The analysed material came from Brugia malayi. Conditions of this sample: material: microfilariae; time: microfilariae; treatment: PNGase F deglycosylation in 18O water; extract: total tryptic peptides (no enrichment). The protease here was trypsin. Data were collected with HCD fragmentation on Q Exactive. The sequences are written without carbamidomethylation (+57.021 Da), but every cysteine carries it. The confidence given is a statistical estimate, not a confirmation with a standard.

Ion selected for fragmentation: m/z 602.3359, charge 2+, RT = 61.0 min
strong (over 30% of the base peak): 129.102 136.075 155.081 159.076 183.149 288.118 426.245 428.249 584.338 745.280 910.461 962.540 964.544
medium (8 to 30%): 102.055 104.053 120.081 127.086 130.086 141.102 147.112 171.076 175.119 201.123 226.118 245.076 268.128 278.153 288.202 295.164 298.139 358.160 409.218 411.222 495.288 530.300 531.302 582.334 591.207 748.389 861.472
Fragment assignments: 147.11 = y1 +K, 278.15 = y2 +M, 748.39 = y6, 861.47 = y7 +L, 495.29 = y8²⁺ +K, 129.10 = y1-H2O, 130.09 = y1-NH3, 102.06 = immonium E, 104.05 = immonium M
Likeliest peptide: VDKLDELIMK [good]
Chemical formula: C53H94N12O17S | Mass error: -0.7 ppm | Intensity explained: 21% | Protein: Adenylosuccinate lyase (bma-adsl-1, A0A0I9N4H5) | Position in protein: 219-228 | Neutral mass: 1202.657 Da